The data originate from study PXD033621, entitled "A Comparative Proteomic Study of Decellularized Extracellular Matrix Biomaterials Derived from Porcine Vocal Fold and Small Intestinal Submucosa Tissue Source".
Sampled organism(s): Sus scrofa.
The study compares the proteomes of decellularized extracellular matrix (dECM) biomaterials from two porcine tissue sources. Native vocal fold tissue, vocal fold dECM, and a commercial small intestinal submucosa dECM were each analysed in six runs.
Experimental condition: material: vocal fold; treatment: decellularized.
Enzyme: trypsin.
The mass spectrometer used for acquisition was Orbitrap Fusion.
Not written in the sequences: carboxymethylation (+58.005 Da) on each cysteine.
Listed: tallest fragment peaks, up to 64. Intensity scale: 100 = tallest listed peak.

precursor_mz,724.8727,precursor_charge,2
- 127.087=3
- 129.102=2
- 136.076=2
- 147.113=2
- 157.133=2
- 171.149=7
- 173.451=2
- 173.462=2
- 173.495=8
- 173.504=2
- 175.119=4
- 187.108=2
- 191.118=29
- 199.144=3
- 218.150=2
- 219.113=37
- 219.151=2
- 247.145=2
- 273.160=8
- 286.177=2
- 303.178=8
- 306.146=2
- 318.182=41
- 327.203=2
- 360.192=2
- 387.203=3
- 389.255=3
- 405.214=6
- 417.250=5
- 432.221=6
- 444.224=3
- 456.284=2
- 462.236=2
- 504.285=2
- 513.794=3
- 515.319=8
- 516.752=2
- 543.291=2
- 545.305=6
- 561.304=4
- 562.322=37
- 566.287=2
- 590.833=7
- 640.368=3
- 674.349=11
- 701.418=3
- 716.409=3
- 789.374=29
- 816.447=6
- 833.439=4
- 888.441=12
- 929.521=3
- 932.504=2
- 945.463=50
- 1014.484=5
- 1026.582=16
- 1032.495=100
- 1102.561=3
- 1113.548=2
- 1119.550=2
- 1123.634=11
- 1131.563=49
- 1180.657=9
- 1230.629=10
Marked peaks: y1+ (175.119); y2+ (303.178); y3+ (432.221); y4+ (545.305); y5+ (674.349); y6+ (789.374); y7+ (888.441); y8+ (945.463); y9+ (1032.495); y9++ (516.752); y10+ (1131.563); y10++ (566.287); y11+ (1230.629); b2+ (219.113); b3+ (318.182); b4+ (417.250); b5+ (504.285); b6+ (561.304); y9-H2O+ (1014.484); y10-H2O+ (1113.548); b6-H2O+ (543.291); a2+ (191.118); a4+ (389.255); internal VV-CO (171.149); internal VS (187.108); internal VV (199.144); internal FV-CO (219.151); internal FV (247.145); internal VVS (286.177)
Putative IDs:
  AFVVSGVDELEQR, probability 99%
Mods: none | Molecular formula: C63H101N17O22 | Mass error: +0.1 ppm | Bond coverage: 11 of 12 | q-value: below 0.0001 | Order not fixed by the main ion series: A1-F2